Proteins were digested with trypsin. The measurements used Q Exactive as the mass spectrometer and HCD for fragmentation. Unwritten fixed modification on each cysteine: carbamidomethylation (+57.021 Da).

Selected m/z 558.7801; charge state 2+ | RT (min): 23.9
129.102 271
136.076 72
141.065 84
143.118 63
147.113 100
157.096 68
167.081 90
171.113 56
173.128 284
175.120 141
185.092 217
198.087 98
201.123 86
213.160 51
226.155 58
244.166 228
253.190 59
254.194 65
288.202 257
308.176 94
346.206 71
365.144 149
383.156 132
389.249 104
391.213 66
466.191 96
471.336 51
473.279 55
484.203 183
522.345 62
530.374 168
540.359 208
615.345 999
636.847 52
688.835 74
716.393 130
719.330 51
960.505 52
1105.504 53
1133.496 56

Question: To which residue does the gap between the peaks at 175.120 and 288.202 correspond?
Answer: The peaks are 113.082 apart, matching leucine or isoleucine (L/I) with residue mass 113.084.

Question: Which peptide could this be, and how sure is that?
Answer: [-17.0265]-QSTTTPETLR (confidence 0.99)

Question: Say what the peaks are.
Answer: 175.12 [y1] | 288.20 [y2] | 308.18 [y5++] | 383.16 [b4-H2O] | 389.25 [y3] | 484.20 [b5-H2O] | 615.35 [y5] | 716.39 [y6]

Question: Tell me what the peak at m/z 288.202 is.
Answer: It is y2 at m/z 288.202: the last 2 residues (LR), charge 1+.

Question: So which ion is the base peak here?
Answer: At m/z 615.345: y5, corresponding to the last 5 residues (PETLR), charge 1+.

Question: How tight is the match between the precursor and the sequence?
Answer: The computed m/z is 558.7802; the error is therefore -0.2 ppm.